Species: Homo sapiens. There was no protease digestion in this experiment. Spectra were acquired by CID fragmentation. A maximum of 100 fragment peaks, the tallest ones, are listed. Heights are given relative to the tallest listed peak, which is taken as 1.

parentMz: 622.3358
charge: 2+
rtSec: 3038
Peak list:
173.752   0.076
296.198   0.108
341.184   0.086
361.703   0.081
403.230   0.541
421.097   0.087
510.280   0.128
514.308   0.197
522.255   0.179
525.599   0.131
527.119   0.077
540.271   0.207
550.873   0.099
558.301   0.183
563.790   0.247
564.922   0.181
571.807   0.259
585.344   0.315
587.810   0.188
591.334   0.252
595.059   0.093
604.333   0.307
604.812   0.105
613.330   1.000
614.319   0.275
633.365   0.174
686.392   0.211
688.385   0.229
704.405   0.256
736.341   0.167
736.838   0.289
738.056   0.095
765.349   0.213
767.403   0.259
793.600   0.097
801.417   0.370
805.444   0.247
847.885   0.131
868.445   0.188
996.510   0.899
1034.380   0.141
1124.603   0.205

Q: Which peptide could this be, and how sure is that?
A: [Gln->pyro-Glu]-QLVDTARTQKT, probability 0.99

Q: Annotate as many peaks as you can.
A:
| m/z | ion |
|---|---|
| 296.198 | a3 |
| 403.230 | y7^2+ |
| 510.280 | y9^2+ |
| 514.308 | RTQK internal |
| 522.255 | b5-H2O |
| 540.271 | b5 |
| 558.301 | y10-NH3^2+ |
| 613.330 | precursor-H2O^2+ |
| 633.365 | y5 |
| 686.392 | y6-H2O |
| 704.405 | y6 |
| 767.403 | b7 |
| 805.444 | y7 |
| 868.445 | b8 |
| 996.510 | b9 |
| 1124.603 | b10 |

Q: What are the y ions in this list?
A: y5, y6, y7 and y9.

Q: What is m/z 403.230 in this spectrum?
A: It is y7^2+ at m/z 403.230: the last 7 residues (TARTQKT), charge 2+.

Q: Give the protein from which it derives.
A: Eukaryotic translation initiation factor 3 subunit D (EIF3D, O15371), residues 81 to 91.

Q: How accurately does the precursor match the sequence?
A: Compared with the calculated m/z (622.3357), the error amounts to +0.2 ppm.